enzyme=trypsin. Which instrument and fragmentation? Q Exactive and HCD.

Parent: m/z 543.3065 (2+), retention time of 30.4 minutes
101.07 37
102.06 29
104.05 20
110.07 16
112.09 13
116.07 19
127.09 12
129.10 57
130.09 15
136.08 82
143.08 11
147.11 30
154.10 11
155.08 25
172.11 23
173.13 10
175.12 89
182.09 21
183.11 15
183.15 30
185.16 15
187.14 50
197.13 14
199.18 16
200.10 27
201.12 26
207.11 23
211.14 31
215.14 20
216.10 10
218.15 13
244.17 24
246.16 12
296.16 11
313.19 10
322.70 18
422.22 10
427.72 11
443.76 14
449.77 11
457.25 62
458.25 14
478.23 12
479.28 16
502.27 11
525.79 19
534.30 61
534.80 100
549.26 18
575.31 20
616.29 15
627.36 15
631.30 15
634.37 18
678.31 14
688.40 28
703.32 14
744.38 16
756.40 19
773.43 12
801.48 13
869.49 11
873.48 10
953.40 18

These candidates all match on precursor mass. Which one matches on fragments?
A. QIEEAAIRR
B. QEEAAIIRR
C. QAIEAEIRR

The answer is C. How many b and y ions match? 2 for A, 2 for B and 7 for C.

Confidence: 99%
Peak annotations: a(1) (101.07) | imm E (102.06) | imm R-NH3 (112.09) | a(2) (172.11) | y(1) (175.12) | b(2)-H2O (182.09) | b(2) (200.10) | b(3)-NH3 (296.16) | b(3) (313.19) | y(5)^2 (322.70) | y(7)^2 (443.76) | y(8)^2 (479.28) | parent-H2O^2 (534.30) | parent-NH3^2 (534.80) | y(5)-NH3 (627.36) | y(6)-NH3 (756.40) | y(6) (773.43) | y(7)-NH3 (869.49)